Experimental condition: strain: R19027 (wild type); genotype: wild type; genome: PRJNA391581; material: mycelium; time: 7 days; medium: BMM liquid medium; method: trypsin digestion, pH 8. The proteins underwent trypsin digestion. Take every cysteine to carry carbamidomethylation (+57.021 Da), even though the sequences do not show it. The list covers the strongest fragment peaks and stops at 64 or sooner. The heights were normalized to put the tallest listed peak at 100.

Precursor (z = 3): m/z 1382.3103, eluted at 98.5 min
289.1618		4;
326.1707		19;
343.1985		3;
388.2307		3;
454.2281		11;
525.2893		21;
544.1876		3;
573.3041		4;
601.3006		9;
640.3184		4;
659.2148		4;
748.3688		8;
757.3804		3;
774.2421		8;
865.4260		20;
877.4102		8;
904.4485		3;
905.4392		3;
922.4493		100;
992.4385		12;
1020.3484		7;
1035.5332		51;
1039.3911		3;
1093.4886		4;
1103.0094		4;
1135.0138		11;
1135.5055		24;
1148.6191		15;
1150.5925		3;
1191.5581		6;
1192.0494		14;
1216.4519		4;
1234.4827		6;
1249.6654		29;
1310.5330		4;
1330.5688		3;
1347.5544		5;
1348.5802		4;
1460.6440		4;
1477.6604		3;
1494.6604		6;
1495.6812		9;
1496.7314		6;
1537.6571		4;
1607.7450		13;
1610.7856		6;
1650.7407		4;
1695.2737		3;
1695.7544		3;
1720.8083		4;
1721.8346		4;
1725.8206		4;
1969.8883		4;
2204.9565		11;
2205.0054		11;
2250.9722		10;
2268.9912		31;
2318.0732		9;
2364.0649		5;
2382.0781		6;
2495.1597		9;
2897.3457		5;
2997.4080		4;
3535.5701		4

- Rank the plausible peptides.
  GVPLDQFFEDTGCAIILPSDEDDDM[Oxidation]VTIIGPQDHVNR [99%]

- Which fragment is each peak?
  289.1618 → y2
388.2307 → y3
525.2893 → y4
640.3184 → y5
865.4260 → y7
922.4493 → y8
1035.5332 → y9
1148.6191 → y10
1249.6654 → y11
1610.7856 → y14
1725.8206 → y15
1969.8883 → y17
2268.9912 → y20
1135.0138 → y20^2
2382.0781 → y21
1191.5581 → y21^2
2495.1597 → y22
2997.4080 → y27
3535.5701 → y31
757.3804 → b7
904.4485 → b8
1537.6571 → b14
1650.7407 → b15
2205.0054 → y20-CH4SO
2250.9722 → y20-H2O
1103.0094 → y20-CH4SO^2
2318.0732 → y21-CH4SO
2364.0649 → y21-H2O
326.1707 → int PLD
454.2281 → int PLDQ
544.1876 → int PSDED
601.3006 → int PLDQF
659.2148 → int PSDEDD
748.3688 → int PLDQFF
1135.5055 → y20^2 isotope
1192.0494 → y21^2 isotope

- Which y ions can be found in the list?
  y2, y3, y4, y5, y7, y8, y9, y10, y11, y14, y15, y17, y20, y21, y22, y27 and y31.

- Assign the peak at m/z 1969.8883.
  Assignment for m/z 1969.8883: y17, i.e. the last 17 residues (EDDDMVTIIGPQDHVNR), charge 1+.

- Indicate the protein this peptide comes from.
  K Homology domain-containing protein (SMACR_06322, A0A8S9A2Y0), residues 406 to 442.